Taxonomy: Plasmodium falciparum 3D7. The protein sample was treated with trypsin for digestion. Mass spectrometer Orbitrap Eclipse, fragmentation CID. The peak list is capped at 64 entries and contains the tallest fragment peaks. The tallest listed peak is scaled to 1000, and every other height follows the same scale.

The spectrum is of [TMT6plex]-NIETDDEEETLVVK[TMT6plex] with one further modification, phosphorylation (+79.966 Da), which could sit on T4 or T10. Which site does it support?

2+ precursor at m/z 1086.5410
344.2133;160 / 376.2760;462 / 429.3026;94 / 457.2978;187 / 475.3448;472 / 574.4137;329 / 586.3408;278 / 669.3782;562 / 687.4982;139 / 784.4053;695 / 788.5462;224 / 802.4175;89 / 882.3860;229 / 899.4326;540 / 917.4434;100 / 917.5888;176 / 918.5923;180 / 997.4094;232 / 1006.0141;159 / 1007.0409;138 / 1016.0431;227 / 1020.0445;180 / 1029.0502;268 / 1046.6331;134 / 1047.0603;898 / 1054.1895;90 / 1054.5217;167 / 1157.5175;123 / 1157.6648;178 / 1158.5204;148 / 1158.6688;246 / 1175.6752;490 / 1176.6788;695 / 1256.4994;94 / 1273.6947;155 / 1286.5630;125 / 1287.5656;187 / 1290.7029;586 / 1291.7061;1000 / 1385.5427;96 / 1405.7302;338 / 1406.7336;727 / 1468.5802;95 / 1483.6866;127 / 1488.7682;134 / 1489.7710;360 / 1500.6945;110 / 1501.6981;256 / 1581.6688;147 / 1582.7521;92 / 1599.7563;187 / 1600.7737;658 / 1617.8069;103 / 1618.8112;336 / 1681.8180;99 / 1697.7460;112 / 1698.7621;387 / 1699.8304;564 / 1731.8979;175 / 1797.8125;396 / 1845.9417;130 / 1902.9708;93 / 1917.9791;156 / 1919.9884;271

The evidence from y8 at 1175.6752, y9 at 1290.7029 and y10 at 1405.7302 fits T4 and not T10. It sits on T4: [TMT6plex]-NIET[Phospho]DDEEETLVVK[TMT6plex].

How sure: 99%
Fragment matches:
784.4053	b5-H3PO4
1176.6788	y8 isotope
1290.7029	y9
669.3782	b4-H3PO4
899.4326	b6-H3PO4
1175.6752	y8
475.3448	y2
376.2760	y1
1698.7621	y12-NH3
1405.7302	y10
574.4137	y3
586.3408	b3
1158.6688	y8-H2O isotope
997.4094	b6
882.3860	b5
788.5462	y5
1599.7563	b12-H3PO4
457.2978	b2
1287.5656	b9-H3PO4 isotope
918.5923	y6 isotope
1157.6648	y8-H2O
917.5888	y6
344.2133	b1
1158.5204	b8-H3PO4 isotope
687.4982	y4
1046.6331	y7
1488.7682	y11-H3PO4
1286.5630	b9-H3PO4
1157.5175	b8-H3PO4
1697.7460	b12
1500.6945	b11-H3PO4
1617.8069	y12-H3PO4
429.3026	a2